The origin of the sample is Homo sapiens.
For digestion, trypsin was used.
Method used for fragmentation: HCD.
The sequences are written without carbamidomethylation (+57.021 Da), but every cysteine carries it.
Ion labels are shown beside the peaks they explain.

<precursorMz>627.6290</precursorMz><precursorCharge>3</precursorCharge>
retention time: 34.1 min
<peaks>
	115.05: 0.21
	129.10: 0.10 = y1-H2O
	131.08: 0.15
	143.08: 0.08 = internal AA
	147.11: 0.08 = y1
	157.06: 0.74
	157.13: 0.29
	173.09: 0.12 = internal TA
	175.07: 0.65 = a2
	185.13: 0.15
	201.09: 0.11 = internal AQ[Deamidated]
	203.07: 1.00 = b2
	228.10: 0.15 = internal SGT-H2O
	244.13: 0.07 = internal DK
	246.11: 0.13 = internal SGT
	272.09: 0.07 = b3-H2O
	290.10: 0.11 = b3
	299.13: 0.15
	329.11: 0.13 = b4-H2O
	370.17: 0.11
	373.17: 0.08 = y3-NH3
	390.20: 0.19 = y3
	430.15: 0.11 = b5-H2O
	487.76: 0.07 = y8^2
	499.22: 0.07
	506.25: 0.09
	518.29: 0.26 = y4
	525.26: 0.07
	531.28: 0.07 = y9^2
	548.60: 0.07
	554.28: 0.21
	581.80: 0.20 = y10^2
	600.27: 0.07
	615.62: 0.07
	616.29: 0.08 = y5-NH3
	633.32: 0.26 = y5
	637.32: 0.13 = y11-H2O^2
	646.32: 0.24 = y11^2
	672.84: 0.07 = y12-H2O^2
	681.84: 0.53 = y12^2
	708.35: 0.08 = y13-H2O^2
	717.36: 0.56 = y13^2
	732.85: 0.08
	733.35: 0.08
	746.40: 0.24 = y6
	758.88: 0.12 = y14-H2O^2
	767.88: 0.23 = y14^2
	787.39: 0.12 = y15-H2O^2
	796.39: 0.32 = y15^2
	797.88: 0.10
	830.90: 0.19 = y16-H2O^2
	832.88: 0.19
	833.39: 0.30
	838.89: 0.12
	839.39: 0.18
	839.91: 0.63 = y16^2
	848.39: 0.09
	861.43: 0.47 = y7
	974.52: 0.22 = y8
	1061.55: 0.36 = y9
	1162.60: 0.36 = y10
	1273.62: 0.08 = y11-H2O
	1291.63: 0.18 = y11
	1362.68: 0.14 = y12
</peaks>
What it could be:
1. SDSGTAAQ[Deamidated]TSLDIDKNEK (99%)
Modifications: deamidation on Q8
Mass error: +0.3 ppm
Explained intensity: 72%
From protein: BRCA1-A complex subunit RAP80 (UIMC1, Q96RL1)
Location: 545-562
Neutral mass: 1879.865 Da
Residues the ladder does not order: S1-D2, N16-E17